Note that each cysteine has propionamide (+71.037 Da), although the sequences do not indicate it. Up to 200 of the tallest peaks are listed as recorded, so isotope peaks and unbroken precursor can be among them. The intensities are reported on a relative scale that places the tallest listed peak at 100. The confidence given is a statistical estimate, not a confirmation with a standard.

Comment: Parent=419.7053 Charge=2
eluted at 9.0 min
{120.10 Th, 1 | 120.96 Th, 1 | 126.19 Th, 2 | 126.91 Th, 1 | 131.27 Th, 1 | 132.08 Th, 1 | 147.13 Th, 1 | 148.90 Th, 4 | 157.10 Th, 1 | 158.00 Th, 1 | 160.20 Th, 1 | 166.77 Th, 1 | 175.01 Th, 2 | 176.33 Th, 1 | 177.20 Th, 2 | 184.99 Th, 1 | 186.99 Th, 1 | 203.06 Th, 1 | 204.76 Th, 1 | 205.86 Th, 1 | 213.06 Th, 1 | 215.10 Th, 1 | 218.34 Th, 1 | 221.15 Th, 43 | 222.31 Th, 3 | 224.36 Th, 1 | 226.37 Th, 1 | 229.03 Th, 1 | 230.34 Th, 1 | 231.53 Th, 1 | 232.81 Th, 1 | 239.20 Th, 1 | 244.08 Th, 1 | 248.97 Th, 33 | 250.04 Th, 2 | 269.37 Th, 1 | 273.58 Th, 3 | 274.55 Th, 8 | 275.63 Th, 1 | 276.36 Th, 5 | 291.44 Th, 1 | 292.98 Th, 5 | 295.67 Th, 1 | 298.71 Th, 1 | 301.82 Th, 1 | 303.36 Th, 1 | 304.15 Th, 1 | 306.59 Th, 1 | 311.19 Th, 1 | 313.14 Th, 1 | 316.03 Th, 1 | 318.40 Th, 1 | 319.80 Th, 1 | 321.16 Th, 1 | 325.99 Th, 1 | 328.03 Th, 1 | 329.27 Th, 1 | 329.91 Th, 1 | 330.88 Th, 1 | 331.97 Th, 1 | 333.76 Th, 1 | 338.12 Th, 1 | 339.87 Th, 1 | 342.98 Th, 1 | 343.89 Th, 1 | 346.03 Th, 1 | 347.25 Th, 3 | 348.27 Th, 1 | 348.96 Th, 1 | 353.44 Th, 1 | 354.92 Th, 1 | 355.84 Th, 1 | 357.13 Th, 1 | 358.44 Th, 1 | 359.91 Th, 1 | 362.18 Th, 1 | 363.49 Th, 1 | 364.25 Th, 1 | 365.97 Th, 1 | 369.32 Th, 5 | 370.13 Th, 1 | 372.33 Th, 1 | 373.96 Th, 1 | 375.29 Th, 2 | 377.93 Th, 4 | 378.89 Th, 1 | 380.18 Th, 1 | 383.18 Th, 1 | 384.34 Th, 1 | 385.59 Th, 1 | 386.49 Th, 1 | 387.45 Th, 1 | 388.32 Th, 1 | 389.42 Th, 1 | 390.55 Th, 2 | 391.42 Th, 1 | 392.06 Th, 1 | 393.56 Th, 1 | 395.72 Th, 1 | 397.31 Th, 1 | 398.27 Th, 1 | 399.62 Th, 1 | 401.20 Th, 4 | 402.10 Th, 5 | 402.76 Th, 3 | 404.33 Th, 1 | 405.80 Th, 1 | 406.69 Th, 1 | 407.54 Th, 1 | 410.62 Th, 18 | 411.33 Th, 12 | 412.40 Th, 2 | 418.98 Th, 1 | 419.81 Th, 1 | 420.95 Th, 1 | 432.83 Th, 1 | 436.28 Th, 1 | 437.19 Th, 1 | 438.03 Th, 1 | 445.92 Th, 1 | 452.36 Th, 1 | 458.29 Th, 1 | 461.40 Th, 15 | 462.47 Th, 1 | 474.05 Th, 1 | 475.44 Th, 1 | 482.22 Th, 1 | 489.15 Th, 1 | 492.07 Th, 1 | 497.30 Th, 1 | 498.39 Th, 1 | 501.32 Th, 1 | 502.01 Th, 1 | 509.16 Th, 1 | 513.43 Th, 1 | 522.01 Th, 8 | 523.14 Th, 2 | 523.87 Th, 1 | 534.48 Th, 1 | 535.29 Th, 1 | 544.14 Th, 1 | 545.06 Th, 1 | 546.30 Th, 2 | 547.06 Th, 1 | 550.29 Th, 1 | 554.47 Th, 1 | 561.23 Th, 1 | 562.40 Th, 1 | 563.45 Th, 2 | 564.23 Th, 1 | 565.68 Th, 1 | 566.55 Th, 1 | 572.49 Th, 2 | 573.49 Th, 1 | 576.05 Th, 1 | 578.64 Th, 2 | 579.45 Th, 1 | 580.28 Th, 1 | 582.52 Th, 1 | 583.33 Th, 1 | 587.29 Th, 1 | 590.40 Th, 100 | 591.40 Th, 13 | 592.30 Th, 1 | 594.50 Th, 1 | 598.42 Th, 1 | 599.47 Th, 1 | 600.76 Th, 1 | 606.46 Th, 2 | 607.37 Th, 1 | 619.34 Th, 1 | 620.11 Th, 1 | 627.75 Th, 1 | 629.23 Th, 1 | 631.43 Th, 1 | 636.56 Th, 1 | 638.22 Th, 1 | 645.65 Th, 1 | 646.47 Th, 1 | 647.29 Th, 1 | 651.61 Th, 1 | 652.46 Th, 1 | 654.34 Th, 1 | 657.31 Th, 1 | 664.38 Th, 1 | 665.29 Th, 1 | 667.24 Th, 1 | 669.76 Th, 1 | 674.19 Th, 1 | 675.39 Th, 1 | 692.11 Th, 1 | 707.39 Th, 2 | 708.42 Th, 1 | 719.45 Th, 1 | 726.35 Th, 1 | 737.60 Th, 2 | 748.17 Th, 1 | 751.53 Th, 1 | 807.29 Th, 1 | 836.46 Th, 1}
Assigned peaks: 175.01 y1, 276.36 y2, 347.25 y3, 461.40 y4, 590.40 y5, 737.60 y6, 369.32 y6^2, 248.97 b2, 572.49 y5-H2O, 221.15 a2, 410.62 prec-H2O^2, 462.47 y4 isotope, 591.40 y5 isotope
Candidate sequences:
* TFENATR (secure)
Monoisotopic mass: 837.3981 Da; Precursor error: -2.4 ppm; Matched intensity: 59%; Cleavages seen: 6 of 6; Measured neutral mass: 837.396 Da; Order taken from the database: none

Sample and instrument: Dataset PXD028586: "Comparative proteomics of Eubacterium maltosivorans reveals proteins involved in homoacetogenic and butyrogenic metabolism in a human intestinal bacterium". The sample was sourced from Eubacterium maltosivorans. Sample details: material: cells; time: late exponential phase. The digesting enzyme was trypsin. The instrument in this experiment was LTQ Orbitrap; ions were fragmented by CID. MS2 resolution: low (0.5 m/z tolerance).